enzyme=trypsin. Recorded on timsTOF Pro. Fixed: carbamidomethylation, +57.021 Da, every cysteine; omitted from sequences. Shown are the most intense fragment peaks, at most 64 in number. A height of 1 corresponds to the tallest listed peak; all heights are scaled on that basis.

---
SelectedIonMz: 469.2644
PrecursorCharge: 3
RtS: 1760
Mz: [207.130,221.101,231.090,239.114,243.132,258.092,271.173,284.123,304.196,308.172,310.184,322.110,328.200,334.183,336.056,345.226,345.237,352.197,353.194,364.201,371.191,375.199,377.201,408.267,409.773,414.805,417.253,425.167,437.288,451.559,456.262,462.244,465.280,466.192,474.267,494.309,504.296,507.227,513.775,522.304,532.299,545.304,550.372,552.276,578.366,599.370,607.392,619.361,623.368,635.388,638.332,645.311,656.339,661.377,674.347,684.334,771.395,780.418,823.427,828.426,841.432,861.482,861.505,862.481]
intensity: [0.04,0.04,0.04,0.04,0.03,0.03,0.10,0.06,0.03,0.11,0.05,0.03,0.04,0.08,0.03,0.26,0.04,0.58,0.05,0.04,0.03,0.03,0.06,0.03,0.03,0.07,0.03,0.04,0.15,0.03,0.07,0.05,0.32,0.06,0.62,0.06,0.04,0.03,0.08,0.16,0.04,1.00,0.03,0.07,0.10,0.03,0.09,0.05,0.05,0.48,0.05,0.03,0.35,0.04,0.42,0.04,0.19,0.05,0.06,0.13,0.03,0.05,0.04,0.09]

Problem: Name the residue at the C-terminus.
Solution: Arginine (R).

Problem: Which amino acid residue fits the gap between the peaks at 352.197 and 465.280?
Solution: Measured gap 113.083 versus residue mass 113.084: a match to leucine or isoleucine (L/I).

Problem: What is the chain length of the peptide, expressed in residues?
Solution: 13 residues long.

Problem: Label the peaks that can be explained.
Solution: 221.101 is TH-H2O internal, 239.114 is TH internal, 271.173 is y2-NH3, 284.123 is GPE internal, 328.200 is y3-NH3, 334.183 is b3-H2O, 345.226 is y3, 352.197 is b3, 371.191 is AEGL internal, 377.201 is y7-H2O^2, 437.288 is a4, 456.262 is y4-H2O, 465.280 is b4, 474.267 is y4, 545.304 is y5, 550.372 is a5, 578.366 is b5, 607.392 is a6, 635.388 is b6, 638.332 is y12-NH3^2, 656.339 is y6-H2O, 674.347 is y6, 771.395 is y7, 828.426 is y8, 861.482 is b8

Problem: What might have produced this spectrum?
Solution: ITHIIGPEAEGLR
Posterior probability: 99%

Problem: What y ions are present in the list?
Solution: y3, y4, y5, y6, y7 and y8.

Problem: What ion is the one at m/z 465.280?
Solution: The peak at m/z 465.280 is the ion b4, which here means the first 4 residues (ITHI), charge 1+.

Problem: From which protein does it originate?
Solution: DNA 3'-5' helicase (uvrD, A0A0H3C7U0), residues 107 to 119.